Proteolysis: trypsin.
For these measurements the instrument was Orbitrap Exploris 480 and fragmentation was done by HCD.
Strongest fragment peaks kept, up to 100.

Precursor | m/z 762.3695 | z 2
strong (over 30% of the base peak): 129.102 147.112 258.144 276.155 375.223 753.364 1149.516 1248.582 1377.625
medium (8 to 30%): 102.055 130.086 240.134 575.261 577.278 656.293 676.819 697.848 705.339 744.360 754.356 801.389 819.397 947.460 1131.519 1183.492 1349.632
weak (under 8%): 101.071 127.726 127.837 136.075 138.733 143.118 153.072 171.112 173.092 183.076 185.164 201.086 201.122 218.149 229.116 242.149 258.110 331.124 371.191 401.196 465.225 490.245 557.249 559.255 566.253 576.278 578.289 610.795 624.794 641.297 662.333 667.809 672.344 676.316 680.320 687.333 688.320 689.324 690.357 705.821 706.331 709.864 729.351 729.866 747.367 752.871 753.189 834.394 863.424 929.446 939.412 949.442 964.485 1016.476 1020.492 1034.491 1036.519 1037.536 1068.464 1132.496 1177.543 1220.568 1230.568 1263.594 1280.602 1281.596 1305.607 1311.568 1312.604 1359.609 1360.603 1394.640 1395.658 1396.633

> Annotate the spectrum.
Q immonium	101.071
a(1)	102.055
y(1)-H2O	129.102
y(1)-NH3	130.086
Y immonium	136.075
y(1)	147.112
a(2)	173.092
b(2)-H2O	183.076
b(2)	201.086
internal VE-CO	201.122
internal VE	229.116
b(3)	258.110
y(2)-H2O	258.144
y(2)	276.155
internal QSD	331.124
internal LEQ	371.191
y(3)	375.223
b(7)-H2O^2	401.196
b(8)-H2O^2	465.225
y(4)	490.245
b(5)-H2O	559.255
b(10)-H2O^2	566.253
b(10)^2	575.261
b(5)	577.278
b(11)^2	624.794
y(11)^2	662.333
b(6)-H2O	672.344
y(6)-H2O	687.333
y(6)-NH3	688.320
b(6)	690.357
y(12)^2	697.848
y(6)	705.339
parent-H2O^2	753.364
b(7)-H2O	801.389
b(7)	819.397
b(8)-H2O	929.446
b(8)	947.460
b(9)-H2O	1016.476
b(9)	1034.491
b(10)-NH3	1132.496
b(10)	1149.516
b(11)-H2O	1230.568
b(11)	1248.582
a(12)	1349.632
b(12)-H2O	1359.609
b(12)-NH3	1360.603
b(12)	1377.625

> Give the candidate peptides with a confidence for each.
  EAGYRLEQSDVEK | secure

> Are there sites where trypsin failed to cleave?
Yes, 1; the enzyme did not cut after R5.